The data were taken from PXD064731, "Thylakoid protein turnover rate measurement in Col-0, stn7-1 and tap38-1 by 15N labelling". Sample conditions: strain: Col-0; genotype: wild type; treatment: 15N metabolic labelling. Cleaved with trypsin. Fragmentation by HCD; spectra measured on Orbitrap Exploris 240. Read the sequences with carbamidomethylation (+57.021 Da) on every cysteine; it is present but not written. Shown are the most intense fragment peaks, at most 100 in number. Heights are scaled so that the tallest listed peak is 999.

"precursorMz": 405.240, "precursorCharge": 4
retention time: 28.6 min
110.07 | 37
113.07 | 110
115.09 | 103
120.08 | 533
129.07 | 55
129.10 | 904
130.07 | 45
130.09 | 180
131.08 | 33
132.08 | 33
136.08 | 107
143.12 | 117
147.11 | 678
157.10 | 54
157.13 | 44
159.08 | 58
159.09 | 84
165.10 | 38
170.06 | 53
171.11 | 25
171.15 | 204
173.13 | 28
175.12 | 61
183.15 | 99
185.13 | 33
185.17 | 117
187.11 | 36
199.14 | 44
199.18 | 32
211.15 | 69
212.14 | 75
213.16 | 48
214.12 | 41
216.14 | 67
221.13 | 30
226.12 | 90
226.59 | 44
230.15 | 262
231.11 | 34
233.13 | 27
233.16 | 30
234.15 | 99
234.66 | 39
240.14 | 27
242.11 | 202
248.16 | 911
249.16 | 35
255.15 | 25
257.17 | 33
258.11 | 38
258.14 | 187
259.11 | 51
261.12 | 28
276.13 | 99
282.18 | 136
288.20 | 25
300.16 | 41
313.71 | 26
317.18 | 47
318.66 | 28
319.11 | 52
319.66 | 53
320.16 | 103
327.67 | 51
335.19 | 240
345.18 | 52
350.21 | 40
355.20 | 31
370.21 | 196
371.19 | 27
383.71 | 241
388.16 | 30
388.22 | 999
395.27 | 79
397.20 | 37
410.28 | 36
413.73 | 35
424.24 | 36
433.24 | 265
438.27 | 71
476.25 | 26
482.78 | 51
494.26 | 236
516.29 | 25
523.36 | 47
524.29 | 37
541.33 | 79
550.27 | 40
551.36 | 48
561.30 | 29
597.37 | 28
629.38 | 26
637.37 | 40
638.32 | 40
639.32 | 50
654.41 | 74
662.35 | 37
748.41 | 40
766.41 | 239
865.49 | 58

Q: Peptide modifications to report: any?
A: No, none.

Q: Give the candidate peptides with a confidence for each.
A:
- MKPLALVVGSKPYSK, 0.99

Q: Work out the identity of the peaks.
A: y1-H2O+ at 129.10; y1+ at 147.11; y8++ at 433.24; y7++ at 383.71; y7+ at 766.41; y4+ at 494.26; GSKP internal at 370.21; y1-NH3+ at 130.09; PLA internal at 282.18; immonium Y at 136.08; y2+ at 234.15; b5+ at 541.33; PLAL internal at 395.27; b6+ at 654.41; y2-H2O+ at 216.14; y8+ at 865.49; y9++ at 482.78; b6-NH3+ at 637.37; y7-H2O+ at 748.41; b5-NH3+ at 524.29; KPLA internal at 410.28; y8-H2O++ at 424.24; y6++ at 355.20; y4-H2O+ at 476.25

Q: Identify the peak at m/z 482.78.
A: The peak at m/z 482.78 belongs to y9++, i.e. the last 9 residues (VVGSKPYSK), charge 2+.

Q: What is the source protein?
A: Peptidyl-prolyl cis-trans isomerase FKBP17-2, chloroplastic (FKBP17-2, Q9LDY5), residues 171 to 185.

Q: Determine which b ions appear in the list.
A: b5 and b6.

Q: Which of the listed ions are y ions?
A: y1, y2, y4, y6, y7, y8 and y9.